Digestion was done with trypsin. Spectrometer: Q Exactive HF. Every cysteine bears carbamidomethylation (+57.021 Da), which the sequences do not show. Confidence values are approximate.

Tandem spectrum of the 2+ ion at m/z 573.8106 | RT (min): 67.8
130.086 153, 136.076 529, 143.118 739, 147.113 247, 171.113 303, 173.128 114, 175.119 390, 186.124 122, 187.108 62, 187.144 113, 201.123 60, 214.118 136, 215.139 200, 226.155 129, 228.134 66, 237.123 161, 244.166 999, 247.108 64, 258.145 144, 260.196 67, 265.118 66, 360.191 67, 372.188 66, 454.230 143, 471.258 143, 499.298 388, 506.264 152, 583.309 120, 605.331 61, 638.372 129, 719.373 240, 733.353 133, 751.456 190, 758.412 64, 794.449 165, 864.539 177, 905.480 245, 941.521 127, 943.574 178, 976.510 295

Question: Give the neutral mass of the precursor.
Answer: With 1.00728 as the proton mass, (m/z − 1.00728) × 2 = 1145.607 Da.

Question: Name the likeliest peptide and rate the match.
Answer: AVSGINVFDPK [0.99]

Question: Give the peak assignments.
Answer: 130.086 [y1-NH3] | 143.118 [a2] | 147.113 [y1] | 171.113 [b2] | 186.124 [internal NV-CO] | 187.108 [internal VS] | 214.118 [internal NV] | 226.155 [y2-H2O] | 228.134 [internal IN] | 244.166 [y2] | 258.145 [b3] | 360.191 [y6(2+)] | 372.188 [internal SGIN] | 506.264 [y4] | 605.331 [y5] | 719.373 [y6] | 976.510 [y9]

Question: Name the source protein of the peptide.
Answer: Sucrose synthase (KK1_016193, A0A151T3R5), residues 500 to 510.